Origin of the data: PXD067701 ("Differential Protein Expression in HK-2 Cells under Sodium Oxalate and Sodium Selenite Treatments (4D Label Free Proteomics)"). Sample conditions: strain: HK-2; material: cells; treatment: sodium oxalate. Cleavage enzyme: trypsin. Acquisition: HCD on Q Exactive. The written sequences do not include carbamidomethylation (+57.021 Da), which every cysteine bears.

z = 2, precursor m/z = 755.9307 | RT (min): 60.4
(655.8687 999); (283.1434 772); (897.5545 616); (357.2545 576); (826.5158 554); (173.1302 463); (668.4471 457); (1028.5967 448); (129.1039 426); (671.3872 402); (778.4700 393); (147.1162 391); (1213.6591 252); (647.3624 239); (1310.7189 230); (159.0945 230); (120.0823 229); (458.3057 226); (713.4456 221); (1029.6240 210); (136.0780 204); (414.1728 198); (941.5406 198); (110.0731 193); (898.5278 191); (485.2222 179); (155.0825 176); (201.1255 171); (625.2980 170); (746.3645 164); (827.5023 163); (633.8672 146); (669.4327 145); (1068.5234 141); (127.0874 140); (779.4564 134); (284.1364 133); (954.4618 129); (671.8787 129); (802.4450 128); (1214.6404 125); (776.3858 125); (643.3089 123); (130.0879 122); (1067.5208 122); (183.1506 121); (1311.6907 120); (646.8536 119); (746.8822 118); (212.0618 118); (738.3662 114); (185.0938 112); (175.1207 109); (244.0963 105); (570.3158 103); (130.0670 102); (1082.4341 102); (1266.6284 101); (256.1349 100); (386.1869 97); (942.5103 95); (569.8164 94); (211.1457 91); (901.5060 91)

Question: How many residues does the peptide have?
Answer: The peptide has 15 residues.

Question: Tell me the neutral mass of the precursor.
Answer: 1509.847 Da, which is the difference m/z − 1.00728 multiplied by 2.

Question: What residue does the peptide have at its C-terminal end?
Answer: K (lysine).

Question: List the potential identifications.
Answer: SLPGQMAGTPITPLK (almost certain)

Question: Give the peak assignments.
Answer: 147.12 y1+; 357.25 y3+; 458.31 y4+; 668.45 y6+; 826.52 y8+; 897.55 y9+; 1028.60 y10+; 1213.66 y12+; 1310.72 y13+; 655.87 y13++; 201.13 b2+; 129.10 y1-H2O+; 130.09 y1-NH3+; 569.82 y11-H2O++; 570.32 y11-NH3++; 646.85 y13-H2O++; 647.36 y13-NH3++; 173.13 a2+; 256.13 internal GTP; 283.14 internal PGQ; 485.22 internal PGQMA

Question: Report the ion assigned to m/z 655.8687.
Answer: m/z 655.8687 is y13++: the last 13 residues (PGQMAGTPITPLK), charge 2+.

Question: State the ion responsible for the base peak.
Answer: Peak at m/z 655.8687, assigned y13++: the last 13 residues (PGQMAGTPITPLK), charge 2+.